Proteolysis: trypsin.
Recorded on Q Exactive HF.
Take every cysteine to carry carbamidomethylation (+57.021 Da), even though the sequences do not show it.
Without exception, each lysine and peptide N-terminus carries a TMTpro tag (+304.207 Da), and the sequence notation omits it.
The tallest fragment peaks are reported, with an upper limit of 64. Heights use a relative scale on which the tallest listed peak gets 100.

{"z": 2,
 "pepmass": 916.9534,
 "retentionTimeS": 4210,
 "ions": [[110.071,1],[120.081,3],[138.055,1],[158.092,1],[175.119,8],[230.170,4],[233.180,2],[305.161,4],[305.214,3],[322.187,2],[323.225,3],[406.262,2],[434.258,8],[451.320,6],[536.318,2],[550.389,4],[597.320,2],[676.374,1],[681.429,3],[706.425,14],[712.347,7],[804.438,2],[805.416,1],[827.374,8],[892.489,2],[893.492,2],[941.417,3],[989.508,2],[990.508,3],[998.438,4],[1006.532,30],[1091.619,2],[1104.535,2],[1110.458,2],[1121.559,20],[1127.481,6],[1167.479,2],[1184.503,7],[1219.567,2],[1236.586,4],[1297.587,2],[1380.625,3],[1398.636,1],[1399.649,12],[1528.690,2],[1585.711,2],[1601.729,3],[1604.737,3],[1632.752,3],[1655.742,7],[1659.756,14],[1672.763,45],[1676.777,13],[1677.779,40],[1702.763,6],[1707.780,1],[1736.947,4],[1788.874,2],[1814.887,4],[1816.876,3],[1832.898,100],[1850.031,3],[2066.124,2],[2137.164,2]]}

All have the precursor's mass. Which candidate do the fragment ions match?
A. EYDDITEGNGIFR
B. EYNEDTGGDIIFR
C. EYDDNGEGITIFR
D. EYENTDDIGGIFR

Option C: EYDDNGEGITIFR. Count the b and y ions that match: 11 for A, 7 for B, 19 for C and 7 for D.

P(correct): 0.99
Matched peaks: y1 (175.119), y2 (322.187), y4 (536.318), y6 (706.425), y8 (892.489), y9 (1006.532), y10 (1121.559), y11 (1236.586), y12 (1399.649), b1 (434.258), b2 (597.320), b3 (712.347), b4 (827.374), b5 (941.417), b6 (998.438), b7 (1127.481), b8 (1184.503), b9 (1297.587), b10 (1398.636), y1-NH3 (158.092), y2-NH3 (305.161), y9-NH3 (989.508), y10-NH3 (1104.535), y11-NH3 (1219.567), b7-NH3 (1110.458), b8-NH3 (1167.479), b10-H2O (1380.625), a1 (406.262), precursor (1832.898), F immonium (120.081), cleaved tag (305.214), y8 M+1 (893.492)